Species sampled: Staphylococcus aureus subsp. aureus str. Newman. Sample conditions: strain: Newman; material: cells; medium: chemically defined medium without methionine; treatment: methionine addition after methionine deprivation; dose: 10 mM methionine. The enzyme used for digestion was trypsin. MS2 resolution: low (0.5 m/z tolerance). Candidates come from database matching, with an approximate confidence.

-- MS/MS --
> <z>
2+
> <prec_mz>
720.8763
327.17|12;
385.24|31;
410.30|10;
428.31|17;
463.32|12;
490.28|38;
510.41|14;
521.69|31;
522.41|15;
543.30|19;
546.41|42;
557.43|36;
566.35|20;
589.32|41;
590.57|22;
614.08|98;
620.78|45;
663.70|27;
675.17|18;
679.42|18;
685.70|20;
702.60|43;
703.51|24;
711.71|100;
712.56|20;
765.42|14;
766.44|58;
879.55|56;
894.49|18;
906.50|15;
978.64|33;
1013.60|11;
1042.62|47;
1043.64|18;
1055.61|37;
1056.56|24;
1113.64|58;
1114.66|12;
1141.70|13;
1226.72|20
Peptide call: AEVYVLSK[+8.0142]DEGGR[+10.0083]
How sure: almost certain, 99%
Mods: a heavy SILAC label on K8 and a heavy SILAC label on R13 | Mass error: +0.4 ppm | Share of listed intensity explained: 34% | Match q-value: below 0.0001 | Protein's organism: Staphylococcus aureus | Order taken from the database: E10-R13
Fragment annotation: {"y4-H2O": 410.30, "y4": 428.31, "b4": 463.32, "y5": 543.30, "y11++": 620.78, "y6": 679.42, "y12++": 685.70, "prec-H2O++": 711.71, "y7": 766.44, "y8": 879.55, "y9": 978.64, "b9": 1013.60, "y10": 1141.70}